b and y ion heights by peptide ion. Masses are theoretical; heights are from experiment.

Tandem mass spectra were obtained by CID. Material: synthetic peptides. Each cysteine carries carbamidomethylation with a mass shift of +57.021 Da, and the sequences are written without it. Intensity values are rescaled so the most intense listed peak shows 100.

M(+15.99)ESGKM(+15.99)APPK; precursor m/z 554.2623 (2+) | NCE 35
244.166	27	y2
277.085	20	b2
341.218	100	y3
364.117	13	b3
412.255	27	y4
416.223	47	y8(2+)
432.683	7	b8(2+)
481.210	20	b9(2+)
687.386	7	y6
744.407	33	y7
767.306	73	b7
831.439	53	y8
864.359	13	b8
961.412	7	b9

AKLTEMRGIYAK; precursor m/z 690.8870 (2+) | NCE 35
200.139	7	b2
218.150	9	y2
313.223	13	b3
354.214	1	y6(2+)
381.213	35	y3
414.271	7	b4
415.731	3	b7(2+)
444.242	3	b8(2+)
484.255	3	y8(2+)
494.297	3	y4
500.784	11	b9(2+)
534.779	10	y9(2+)
543.314	14	b5
551.319	21	y5
582.316	31	b10(2+)
591.321	100	y10(2+)
617.834	45	b11(2+)
655.368	34	y11(2+)
674.354	27	b6
707.420	11	y6
830.455	22	b7
838.460	47	y7
887.477	6	b8
967.503	28	y8
1000.561	60	b9
1068.551	70	y9
1163.624	58	b10
1181.635	55	y10
1234.661	52	b11

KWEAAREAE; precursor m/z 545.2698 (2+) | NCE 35
219.098	1	y2
258.134	1	b4(2+)
288.143	4	y5(2+)
315.182	5	b2
371.703	1	b6(2+)
388.183	2	y7(2+)
436.225	10	b7(2+)
444.224	8	b3
471.743	22	b8(2+)
481.222	8	y8(2+)
504.241	9	y4
515.261	10	b4
575.278	17	y5
586.298	4	b5
646.315	36	y6
742.399	3	b6
775.358	70	y7
871.442	2	b7
942.479	3	b8
961.437	100	y8

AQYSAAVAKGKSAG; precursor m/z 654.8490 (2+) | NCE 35
200.103	18	b2
234.108	5	y3
362.203	6	y4
363.166	20	b3
394.735	2	y9(2+)
419.225	30	y5
430.253	3	y10(2+)
445.740	2	b9(2+)
450.198	7	b4
473.769	8	y11(2+)
474.251	3	b10(2+)
521.235	14	b5
538.298	15	b11(2+)
547.320	43	y6
555.301	80	y12(2+)
581.814	66	b12(2+)
592.273	23	b6
617.333	43	b13(2+)
618.357	100	y7
619.330	25	y13(2+)
691.341	30	b7
717.425	66	y8
762.378	22	b8
788.462	84	y9
859.500	42	y10
890.473	5	b9
946.532	62	y11
947.495	30	b10
1075.589	30	b11
1109.595	64	y12
1162.621	4	b12